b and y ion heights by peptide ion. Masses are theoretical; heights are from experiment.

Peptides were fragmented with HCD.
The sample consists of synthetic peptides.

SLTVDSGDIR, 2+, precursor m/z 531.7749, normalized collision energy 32
175.119 7 y1+
201.123 61 b2+
288.203 80 y2+
302.171 21 b3+
381.193 1 y7++
401.239 1 b4+
403.230 1 y3+
431.717 1 y8++
460.251 7 y4+
488.259 1 y9++
516.266 1 b5+
547.283 41 y5+
603.298 1 b6+
660.320 1 b7+
662.310 100 y6+
761.379 41 y7+
862.427 75 y8+
975.511 1 y9+

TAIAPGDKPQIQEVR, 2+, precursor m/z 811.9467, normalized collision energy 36
173.092 49 b2+
175.119 11 y1+
274.187 17 y2+
286.176 46 b3+
499.293 11 y8++
633.844 37 y11++
669.362 14 y12++
869.484 100 y7+
997.579 51 y8+
1169.627 10 y10+
1266.680 99 y11+
1337.717 23 y12+

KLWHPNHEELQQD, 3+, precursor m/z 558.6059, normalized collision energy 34
134.045 35 y1+
242.186 5 b2+
262.103 19 y2+
283.166 2 b4++
390.162 1 y3+
428.266 7 b3+
457.243 12 b7++
503.246 1 y4+
521.765 33 b8++
565.325 28 b4+
586.286 100 b9++
632.289 1 y5+
642.828 40 b10++
662.377 1 b5+
706.857 13 b11++
773.358 1 y12++
776.420 4 b6+
913.479 3 b7+
1042.522 2 b8+
1171.564 3 b9+
1284.648 2 b10+

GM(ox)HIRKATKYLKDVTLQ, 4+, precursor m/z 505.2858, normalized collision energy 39
147.076 100 y1+
205.064 5 b2+
260.160 8 y2+
306.158 3 b5++
342.123 7 b3+
370.205 5 b6++
405.724 6 b7++
455.207 2 b4+
520.289 17 b13+++
520.295 17 b9++
521.979 3 y13+++
553.312 5 b14+++
559.673 3 y14+++
601.827 5 b10++
658.369 10 b11++
722.416 4 b12++
779.930 9 b13++
810.440 4 b7+
829.464 7 b14++
879.988 3 b15++
1039.583 3 b9+

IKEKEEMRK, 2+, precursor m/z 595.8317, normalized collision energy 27
147.113 11 y1+
242.186 12 b2+
522.779 2 b8++
949.477 100 y7+
1044.551 13 b8+

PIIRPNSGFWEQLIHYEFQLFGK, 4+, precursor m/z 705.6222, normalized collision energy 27
147.113 6 y1+
204.134 13 y2+
211.144 19 b2+
240.668 3 b4++
351.203 8 y3+
389.732 3 b7++
418.243 15 b8++
491.777 11 b9++
584.793 20 y9++
596.990 10 b15+++
613.314 13 y14+++
641.335 10 y10++
649.338 12 b11++
662.337 4 y15+++
694.358 5 b17+++
697.877 5 y11++
713.367 21 b12++
761.906 11 y12++
769.909 6 b13++
826.428 25 y13++
832.753 6 y20+++
835.478 13 b8+
868.456 6 y7+
870.448 100 y21+++
908.143 44 y22+++
919.467 28 y14++
982.547 21 b9+
993.001 7 y15++
1031.520 16 y8+
1168.579 18 y9+
1170.576 6 y19++
1178.597 4 b19++
1235.139 4 b20++